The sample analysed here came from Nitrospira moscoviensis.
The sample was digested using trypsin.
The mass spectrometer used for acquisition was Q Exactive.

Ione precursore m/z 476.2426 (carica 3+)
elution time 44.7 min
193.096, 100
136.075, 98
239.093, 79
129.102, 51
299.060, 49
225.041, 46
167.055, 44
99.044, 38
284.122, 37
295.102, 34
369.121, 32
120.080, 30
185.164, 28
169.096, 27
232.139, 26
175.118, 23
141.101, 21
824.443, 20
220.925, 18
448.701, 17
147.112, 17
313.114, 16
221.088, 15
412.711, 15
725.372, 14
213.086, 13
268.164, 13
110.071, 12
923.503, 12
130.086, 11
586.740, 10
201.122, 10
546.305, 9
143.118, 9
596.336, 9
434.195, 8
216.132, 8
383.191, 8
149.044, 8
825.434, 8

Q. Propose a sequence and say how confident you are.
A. GYDPAVVESFSKK, probability 0.99

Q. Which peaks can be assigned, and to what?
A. {"193.10": "a2", "136.08": "imm(Y)", "129.10": "y1-18", "284.12": "internal DPA", "120.08": "imm(F)", "824.44": "y7", "147.11": "y1", "221.09": "b2", "725.37": "y6", "268.16": "internal PAV", "923.50": "y8", "130.09": "y1-17", "546.31": "y10^2", "596.34": "y5", "383.19": "internal DPAV"}

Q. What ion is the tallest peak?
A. Peak m/z 193.096 -> a2: the first 2 residues (GY), charge 1+, minus CO.